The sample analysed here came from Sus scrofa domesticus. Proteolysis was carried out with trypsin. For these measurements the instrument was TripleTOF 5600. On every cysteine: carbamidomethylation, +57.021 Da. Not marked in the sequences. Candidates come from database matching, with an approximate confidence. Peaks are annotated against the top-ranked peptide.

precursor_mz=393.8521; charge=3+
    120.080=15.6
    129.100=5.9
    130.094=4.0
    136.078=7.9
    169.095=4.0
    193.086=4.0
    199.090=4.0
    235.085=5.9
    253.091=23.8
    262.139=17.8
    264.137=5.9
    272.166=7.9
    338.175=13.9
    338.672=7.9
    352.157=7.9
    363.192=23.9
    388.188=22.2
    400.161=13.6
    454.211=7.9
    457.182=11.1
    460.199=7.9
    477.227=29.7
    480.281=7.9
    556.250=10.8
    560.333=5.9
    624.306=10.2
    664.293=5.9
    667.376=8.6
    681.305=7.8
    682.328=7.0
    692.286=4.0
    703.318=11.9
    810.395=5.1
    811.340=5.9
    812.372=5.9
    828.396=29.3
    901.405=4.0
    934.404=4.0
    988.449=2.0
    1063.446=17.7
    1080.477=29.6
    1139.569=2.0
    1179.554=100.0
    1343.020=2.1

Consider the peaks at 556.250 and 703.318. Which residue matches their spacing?
The gap comes to 147.068. The residue that fits is phenylalanine (F), residue mass 147.068.

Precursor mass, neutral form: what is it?
1178.534 Da, where the mass equals 3 times (m/z − 1.00728).

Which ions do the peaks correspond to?
y2 +DK	262.139
y3 +T	363.192
y4 +N	477.227
y5 +F	624.306
y7 +FG	828.396
y9 +DH	1080.477
b3 +VDH	352.157
b5 +FG	556.250
b6 +F	703.318
y4-17	460.199
y6-17	664.293
y9-17	1063.446
DH internal	253.091
DHF internal	400.161
DHFG internal	457.182
Imm-F	120.080

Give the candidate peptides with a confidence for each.
VDHFGFNTDK 99%

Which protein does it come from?
Lysosomal Pro-X carboxypeptidase (PRCP, A0A8D1L2P1), residues 53 to 62 (shared; other genes: 14).